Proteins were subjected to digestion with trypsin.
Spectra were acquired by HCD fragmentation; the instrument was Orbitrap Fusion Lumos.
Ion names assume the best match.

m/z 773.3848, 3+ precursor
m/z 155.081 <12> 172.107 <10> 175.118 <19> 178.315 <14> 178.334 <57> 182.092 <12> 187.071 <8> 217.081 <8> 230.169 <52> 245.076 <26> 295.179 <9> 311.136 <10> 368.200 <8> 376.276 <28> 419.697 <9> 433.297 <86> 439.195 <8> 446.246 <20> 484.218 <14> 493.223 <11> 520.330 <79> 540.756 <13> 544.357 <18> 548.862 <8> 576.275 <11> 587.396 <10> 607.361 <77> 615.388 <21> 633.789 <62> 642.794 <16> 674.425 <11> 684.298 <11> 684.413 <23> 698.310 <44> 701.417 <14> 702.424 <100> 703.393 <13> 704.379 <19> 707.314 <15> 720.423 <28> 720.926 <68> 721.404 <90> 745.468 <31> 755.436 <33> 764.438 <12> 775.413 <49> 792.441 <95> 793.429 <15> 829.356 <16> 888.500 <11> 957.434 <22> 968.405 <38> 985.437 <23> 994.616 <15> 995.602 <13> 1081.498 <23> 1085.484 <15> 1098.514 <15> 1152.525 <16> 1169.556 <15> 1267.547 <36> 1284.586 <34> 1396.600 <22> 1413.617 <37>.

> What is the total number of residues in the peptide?
19 residues in total.

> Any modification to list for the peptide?
Yes, the peptide is modified: a TMT 6/10/11-plex tag on K19.

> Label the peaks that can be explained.
792.441,y6
721.404,y5
433.297,y2
520.330,y3
607.361,y4
633.789,b11-H2O++
230.169,intact tag
775.413,y6-NH3
698.310,b12-H2O++
968.405,b8-NH3
1413.617,b12
1267.547,b11-NH3
1284.586,b11
376.276,y1
245.076,int DE
1081.498,b9-NH3
985.437,b8
957.434,a8
1396.600,b12-NH3
704.379,y5-NH3
1152.525,b10-NH3
642.794,b11++
1098.514,b9
1169.556,b10
707.314,b12++
484.218,b8-H2O++
703.393,y5-H2O
540.756,b9-H2O++
182.092,b2-H2O
576.275,b10-H2O++
493.223,b8++
888.500,y7-NH3
311.136,b3-NH3
172.107,a2
419.697,b7-H2O++
295.179,y4-H2O++
187.071,int AD
217.081,int DE-CO
439.195,b4-NH3

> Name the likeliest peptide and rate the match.
* QAQQERDELADEIANSSGK[TMT6plex] - 99%